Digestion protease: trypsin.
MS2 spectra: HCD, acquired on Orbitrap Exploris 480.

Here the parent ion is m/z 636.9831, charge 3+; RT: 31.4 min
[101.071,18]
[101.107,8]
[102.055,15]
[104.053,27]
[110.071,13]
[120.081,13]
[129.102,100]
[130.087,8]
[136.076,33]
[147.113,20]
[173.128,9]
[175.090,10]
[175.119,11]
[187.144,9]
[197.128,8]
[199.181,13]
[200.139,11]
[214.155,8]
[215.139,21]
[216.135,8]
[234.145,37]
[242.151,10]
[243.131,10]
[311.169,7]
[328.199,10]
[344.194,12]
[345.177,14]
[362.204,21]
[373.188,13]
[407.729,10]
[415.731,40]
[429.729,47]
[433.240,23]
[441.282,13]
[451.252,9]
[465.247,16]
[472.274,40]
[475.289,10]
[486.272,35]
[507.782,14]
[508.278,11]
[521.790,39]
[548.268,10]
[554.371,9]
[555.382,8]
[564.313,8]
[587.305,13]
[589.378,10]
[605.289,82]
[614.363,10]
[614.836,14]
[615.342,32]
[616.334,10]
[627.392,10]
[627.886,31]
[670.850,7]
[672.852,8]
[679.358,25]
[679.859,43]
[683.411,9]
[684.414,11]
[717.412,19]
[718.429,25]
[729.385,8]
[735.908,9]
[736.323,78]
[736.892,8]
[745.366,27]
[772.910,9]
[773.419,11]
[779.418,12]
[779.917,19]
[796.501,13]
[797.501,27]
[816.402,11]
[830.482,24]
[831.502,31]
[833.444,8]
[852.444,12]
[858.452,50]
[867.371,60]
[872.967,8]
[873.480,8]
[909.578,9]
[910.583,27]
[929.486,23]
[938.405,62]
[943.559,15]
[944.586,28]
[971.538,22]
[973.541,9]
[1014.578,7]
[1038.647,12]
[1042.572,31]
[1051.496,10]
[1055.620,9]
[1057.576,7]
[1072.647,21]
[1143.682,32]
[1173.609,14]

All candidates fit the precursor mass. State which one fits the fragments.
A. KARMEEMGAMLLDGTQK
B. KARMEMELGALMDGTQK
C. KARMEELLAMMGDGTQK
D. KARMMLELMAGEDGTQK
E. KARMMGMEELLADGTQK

KARMEELLAMMGDGTQK, option C.

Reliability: 0.99
Peak identities: y1-H2O = 129.102, y6 = 605.289, y7 = 736.323, y9 = 938.405, y8 = 867.371, b7 = 858.452, b7^2 = 429.729, b9^2 = 521.790, b8^2 = 486.272, b9 = 1042.572, M immonium = 104.053, b6 = 745.366, y4 = 433.240, b8 = 971.538, y1 = 147.113, Q immonium = 101.071, E immonium = 102.055, b10 = 1173.609, b10^2 = 587.305, b6^2 = 373.188, b2 = 200.139, y10 = 1051.496, y5 = 548.268, a1 = 101.107, y1-NH3 = 130.087, a9 = 1014.578